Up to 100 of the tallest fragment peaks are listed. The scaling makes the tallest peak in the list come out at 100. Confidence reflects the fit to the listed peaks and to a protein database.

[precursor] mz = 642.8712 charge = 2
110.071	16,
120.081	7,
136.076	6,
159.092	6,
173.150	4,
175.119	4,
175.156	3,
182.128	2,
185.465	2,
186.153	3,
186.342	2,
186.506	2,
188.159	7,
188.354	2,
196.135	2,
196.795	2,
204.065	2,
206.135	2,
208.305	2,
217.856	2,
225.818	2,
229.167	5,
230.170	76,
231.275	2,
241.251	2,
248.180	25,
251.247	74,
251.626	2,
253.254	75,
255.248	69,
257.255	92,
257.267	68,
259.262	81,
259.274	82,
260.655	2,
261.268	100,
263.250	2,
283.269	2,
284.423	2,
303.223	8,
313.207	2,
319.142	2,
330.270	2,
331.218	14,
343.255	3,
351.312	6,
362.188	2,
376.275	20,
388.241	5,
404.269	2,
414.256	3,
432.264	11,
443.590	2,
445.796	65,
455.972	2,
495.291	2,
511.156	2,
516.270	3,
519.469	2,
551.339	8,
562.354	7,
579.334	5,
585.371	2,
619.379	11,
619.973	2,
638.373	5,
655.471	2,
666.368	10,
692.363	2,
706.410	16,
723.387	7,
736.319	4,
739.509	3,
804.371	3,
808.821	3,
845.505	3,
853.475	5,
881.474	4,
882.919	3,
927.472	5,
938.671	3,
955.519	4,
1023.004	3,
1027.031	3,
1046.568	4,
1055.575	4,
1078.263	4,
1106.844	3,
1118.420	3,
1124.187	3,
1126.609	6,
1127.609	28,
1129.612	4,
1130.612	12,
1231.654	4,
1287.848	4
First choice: [+229.1629]-TTFSGWK[+229.1629] (high)
Modified residues: a TMT 6/10/11-plex tag on the N-terminus and a TMT 6/10/11-plex tag on K7; Elemental formula: C55[13C]8H95N11[15N]2O15; Observed mass: 1283.728 Da; Stretches of unproven order: none
Fragment matches: [(376.28, "y1"), (562.35, "y2"), (619.38, "y3"), (706.41, "y4"), (853.48, "y5"), (331.22, "b1"), (432.26, "b2"), (579.33, "b3"), (666.37, "b4"), (723.39, "b5"), (414.26, "b2-H2O"), (303.22, "a1"), (404.27, "a2"), (551.34, "a3"), (638.37, "a4"), (120.08, "immonium F"), (159.09, "immonium W"), (230.17, "whole tag")]

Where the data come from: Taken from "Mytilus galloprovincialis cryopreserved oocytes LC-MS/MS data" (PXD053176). The biological source of the sample is Mytilus galloprovincialis. Sample details: material: oocytes; multiplexed conditions: seawater control, DMSO 1.5 M, ethylene glycol 1.5 M, each cryoprotectant with flash freezing or monitored slow freezing; fraction: 8. Protein cleavage by trypsin. Spectrometer: LTQ Orbitrap Elite.